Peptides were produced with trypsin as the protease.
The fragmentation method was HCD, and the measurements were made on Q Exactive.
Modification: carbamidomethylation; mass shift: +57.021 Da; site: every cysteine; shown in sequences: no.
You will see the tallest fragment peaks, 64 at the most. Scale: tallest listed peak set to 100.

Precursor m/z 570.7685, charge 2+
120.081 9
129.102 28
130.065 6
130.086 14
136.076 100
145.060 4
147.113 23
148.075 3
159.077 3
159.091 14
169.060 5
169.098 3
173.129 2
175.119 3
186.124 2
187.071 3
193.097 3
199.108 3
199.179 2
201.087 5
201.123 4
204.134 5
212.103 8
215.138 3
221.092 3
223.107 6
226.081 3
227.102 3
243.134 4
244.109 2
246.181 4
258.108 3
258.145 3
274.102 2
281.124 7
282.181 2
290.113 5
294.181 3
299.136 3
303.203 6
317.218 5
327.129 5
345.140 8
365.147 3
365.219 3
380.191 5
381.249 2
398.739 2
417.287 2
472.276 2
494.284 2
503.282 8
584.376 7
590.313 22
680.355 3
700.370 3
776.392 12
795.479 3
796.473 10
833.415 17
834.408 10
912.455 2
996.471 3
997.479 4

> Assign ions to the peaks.
y1-H2O (129.10), y1-NH3 (130.09), imm(Y) (136.08), b2 (145.06), y1 (147.11), int(GE-CO) (159.08), imm(W) (159.09), int(GE-H2O) (169.06), int(GE) (187.07), int(YG-CO) (193.10), int(EA) (201.09), int(YG) (221.09), int(GW) (244.11), y2 (246.18), int(GEA) (258.11), int(SGE) (274.10), b3-H2O (290.11), y3 (317.22), int(SGEA) (345.14), b4 (365.15), y5 (503.28), y6 (590.31), y7 (776.39), y8 (833.42), y9 (996.47), y9 M+1 (997.48)

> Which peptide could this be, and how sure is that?
GSYGWSGEAVK (prob. 0.99)